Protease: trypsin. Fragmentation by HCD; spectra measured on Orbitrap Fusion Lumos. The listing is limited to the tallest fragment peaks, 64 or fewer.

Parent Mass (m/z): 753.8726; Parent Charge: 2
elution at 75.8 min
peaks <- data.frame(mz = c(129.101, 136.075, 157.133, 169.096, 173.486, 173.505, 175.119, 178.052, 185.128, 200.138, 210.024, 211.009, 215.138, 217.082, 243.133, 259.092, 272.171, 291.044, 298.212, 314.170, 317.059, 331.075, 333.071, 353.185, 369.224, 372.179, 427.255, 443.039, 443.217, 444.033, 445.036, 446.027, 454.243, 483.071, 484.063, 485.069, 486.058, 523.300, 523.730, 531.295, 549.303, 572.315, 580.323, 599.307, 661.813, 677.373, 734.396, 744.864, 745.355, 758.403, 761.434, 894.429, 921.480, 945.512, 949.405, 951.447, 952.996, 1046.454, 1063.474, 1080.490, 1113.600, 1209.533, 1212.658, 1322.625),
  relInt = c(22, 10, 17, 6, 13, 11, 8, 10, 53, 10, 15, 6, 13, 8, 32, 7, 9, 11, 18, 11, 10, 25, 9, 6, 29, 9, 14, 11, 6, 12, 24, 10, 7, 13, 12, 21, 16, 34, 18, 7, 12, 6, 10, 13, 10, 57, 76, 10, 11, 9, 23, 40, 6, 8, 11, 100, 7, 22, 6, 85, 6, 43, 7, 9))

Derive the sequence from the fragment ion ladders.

The precursor has m/z 753.8726 and charge 2+, which gives a neutral mass of 1505.731 Da.

Beginning at water plus a proton (19.018), read the y ions from the C-terminus:
y1 175.119: +156.101 = R
y2 272.171: +97.052 = P
y3 369.224: +97.053 = P
y5 523.300: +154.076 = a gap that fits G + P (order open)
y6 580.323: +57.023 = G
y7 677.373: +97.050 = P
y8 734.396: +57.023 = G
y9 894.429: +160.033 = C(+57.02)
y10 951.447: +57.018 = G
y11 1080.490: +129.043 = E
y12 1209.533: +129.043 = E
y13 1322.625: +113.092 = L/I
What is left from the last y ion to MH+: 184.11 = a gap that fits A + L/I (order open)

The b series goes from the N-terminus, and its starting value is a proton (1.007):
b2 185.128: +184.121 = a gap that fits A + L/I (order open)
b3 298.212: +113.084 = L/I
b4 427.255: +129.043 = E

These singly charged ions give only part of the sequence: [184.121]LEEGC(+57.02)GPG[154.076]PPR. L = Leu or Ile.

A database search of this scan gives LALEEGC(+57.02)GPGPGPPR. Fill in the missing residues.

The gap of 184.121 is LA, calculated 184.121.
The gap of 154.076 is PG, calculated 154.074.
The whole peptide comes to 1505.730 Da, against 1505.731 measured.

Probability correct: 99%
Fragment ions: 157.133 -> a2, 175.119 -> y1, 185.128 -> b2, 215.138 -> int(LE-CO), 243.133 -> int(LE), 259.092 -> int(EE), 272.171 -> y2, 298.212 -> b3, 314.170 -> int(ALE), 369.224 -> y3, 372.179 -> int(LEE), 427.255 -> b4, 443.217 -> int(ALEE), 523.300 -> y5, 580.323 -> y6, 661.813 -> y13^2, 677.373 -> y7, 734.396 -> y8, 744.864 -> precursor-H2O^2, 745.355 -> precursor-NH3^2, 894.429 -> y9, 951.447 -> y10, 1080.490 -> y11, 1209.533 -> y12, 1322.625 -> y13